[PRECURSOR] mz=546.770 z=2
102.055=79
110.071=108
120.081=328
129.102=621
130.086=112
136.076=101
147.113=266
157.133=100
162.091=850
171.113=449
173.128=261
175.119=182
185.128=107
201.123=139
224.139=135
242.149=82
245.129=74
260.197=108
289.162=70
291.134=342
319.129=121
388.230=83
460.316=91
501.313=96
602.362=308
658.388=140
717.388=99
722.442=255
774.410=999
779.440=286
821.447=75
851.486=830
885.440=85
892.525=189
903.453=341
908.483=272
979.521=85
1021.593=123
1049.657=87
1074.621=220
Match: [+42.0106]-FEGDTLVNR, probable, 85%
Mods: acetylation on the N-terminus | Share of listed intensity explained: 43% | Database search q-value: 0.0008 | Precursor neutral mass: 1091.525 Da | Residues the ladder does not order: none
Fragment assignments:
102.06 Imm-E
120.08 Imm-F
162.09 a1
175.12 y1
289.16 y2
291.13 a2
319.13 b2
388.23 y3
501.31 y4
602.36 y5
717.39 y6
774.41 y7
885.44 y8-H2O
903.45 y8

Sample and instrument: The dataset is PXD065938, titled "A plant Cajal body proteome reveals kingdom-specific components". The sample derives from Nicotiana benthamiana. Recorded for this sample: material: leaf nuclear fractions and isolated Cajal bodies; extract: fluorescence-activated sorted nuclei and particles, crosslink reversed; method: label-free, Orbitrap Exploris 480, top20 HCD; pooled peak list. enzyme=trypsin. Fragment peaks have been charge-reduced to 1+ wherever their charge could be determined.